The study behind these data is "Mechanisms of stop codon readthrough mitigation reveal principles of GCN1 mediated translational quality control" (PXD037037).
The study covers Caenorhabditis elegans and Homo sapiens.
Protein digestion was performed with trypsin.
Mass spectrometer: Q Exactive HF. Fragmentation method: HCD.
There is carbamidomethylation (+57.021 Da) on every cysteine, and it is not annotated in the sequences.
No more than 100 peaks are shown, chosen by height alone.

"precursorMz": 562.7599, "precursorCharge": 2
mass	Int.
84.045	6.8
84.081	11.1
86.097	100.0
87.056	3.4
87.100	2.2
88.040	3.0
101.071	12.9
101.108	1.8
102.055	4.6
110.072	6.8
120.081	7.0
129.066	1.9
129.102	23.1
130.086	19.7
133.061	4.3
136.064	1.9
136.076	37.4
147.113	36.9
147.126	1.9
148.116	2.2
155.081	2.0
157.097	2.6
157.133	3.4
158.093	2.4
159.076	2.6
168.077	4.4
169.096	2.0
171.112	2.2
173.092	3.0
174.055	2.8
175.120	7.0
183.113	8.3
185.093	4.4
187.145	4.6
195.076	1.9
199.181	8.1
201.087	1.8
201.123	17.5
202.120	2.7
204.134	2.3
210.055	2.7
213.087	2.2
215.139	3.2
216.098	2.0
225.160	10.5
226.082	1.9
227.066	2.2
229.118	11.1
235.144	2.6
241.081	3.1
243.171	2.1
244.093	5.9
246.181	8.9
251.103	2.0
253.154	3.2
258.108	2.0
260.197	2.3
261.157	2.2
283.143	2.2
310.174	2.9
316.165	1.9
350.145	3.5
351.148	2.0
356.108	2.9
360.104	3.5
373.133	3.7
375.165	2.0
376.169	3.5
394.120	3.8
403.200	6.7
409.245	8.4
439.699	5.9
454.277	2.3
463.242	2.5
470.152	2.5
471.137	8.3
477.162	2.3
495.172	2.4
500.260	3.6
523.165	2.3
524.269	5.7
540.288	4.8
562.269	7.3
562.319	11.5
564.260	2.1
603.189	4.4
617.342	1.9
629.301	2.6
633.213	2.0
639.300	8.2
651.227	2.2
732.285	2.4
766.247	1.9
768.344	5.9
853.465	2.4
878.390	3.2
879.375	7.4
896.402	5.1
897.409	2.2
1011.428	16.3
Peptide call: IDQEDDYVK, very high
Mods: none; From protein: p-GlycoProtein related (pgp-5, Q17645); Neutral mass: 1123.505 Da; Order taken from the database: none
Assigned peaks: 84.045: imm. E-H2O | 84.081: imm. K-NH3 | 86.097: imm. L/I | 87.100: imm. L/I isotope | 88.040: imm. D | 101.071: imm. Q | 101.108: imm. K | 102.055: imm. E | 129.102: y1-H2O | 130.086: y1-NH3 | 136.076: imm. Y | 147.113: y1 | 148.116: y1 isotope | 201.123: a2 | 216.098: int. DQ-CO | 229.118: b2 | 244.093: int. DQ | 246.181: y2 | 258.108: int. QE | 360.104: int. EDD | 373.133: int. DQE | 409.245: y3 | 439.699: y7-H2O 2+ | 523.165: int. EDDY | 524.269: y4 | 639.300: y5 | 768.344: y6 | 878.390: y7-H2O | 879.375: y7-NH3 | 896.402: y7 | 897.409: y7 isotope | 1011.428: y8